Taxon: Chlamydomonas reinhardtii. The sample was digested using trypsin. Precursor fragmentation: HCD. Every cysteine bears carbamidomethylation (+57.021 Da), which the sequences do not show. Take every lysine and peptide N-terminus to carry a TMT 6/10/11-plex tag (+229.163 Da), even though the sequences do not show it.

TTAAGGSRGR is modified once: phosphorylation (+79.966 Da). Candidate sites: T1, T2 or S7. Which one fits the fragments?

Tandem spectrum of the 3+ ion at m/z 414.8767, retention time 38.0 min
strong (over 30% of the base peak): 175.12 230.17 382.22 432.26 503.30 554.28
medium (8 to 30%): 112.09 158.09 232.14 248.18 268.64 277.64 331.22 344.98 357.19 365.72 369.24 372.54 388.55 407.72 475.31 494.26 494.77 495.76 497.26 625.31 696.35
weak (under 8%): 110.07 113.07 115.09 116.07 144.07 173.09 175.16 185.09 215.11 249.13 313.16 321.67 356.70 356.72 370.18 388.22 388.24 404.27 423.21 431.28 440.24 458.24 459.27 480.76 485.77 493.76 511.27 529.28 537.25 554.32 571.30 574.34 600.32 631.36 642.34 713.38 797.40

It is S7, and not T2, that fits b2 at 432.26, b3 at 503.30 and b4 at 574.34. S7 accounts for b1 at 331.22, b2 at 432.26 and b3 at 503.30, which T1 cannot do. The modification resides on S7; written in full, TTAAGGS[Phospho]RGR.

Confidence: 0.99
Peak labels:
parent-H3PO4+++ 382.22
b3 503.30
b2 432.26
cleaved tag 230.17
y1 175.12
imm R-NH3 112.09
y9-H3PO4++ 407.72
y2 232.14
b1 331.22
a3 475.31
y1-NH3 158.09
y8-H3PO4++ 357.19
y3 388.24
y6-H3PO4 571.30
internal TA 173.09
y7-H3PO4 642.34
b4 574.34
y8-H3PO4 713.38
y2-NH3 215.11
a2 404.27
y7-H3PO4++ 321.67
b5 631.36
b9-H3PO4++ 485.77